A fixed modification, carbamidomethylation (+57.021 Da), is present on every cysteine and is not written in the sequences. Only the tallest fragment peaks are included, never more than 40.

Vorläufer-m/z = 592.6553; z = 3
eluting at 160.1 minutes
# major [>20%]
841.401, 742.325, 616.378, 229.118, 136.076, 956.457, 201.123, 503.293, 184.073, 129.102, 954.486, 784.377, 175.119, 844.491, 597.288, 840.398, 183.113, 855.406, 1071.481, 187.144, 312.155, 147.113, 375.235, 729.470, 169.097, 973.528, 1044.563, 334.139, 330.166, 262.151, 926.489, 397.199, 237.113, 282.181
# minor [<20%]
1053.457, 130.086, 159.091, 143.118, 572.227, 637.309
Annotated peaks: y1+ +R = 175.119, y2+ +S = 262.151, y3+ +L = 375.235, y4+ +Q = 503.293, y5+ +L = 616.378, y7+ +DI = 844.491, y8+ +E = 973.528, y9+ +A = 1044.563, b3-H2O+ = 334.139, internal-PAL = 282.181, internal-PALAED = 597.288, immonium Y = 136.076
Peptide: YTSVPALAEDILQLSR
Confidence: firm, 99%
Monoisotopic mass: 1774.9465 Da
Precursor mass error: -1.4 ppm
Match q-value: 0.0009
Order not fixed by the main ion series: Y1-L7, D10-I11

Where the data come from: Source species: Mus musculus. For digestion, trypsin was used. The instrument in this experiment was Q Exactive Plus; ions were fragmented by HCD.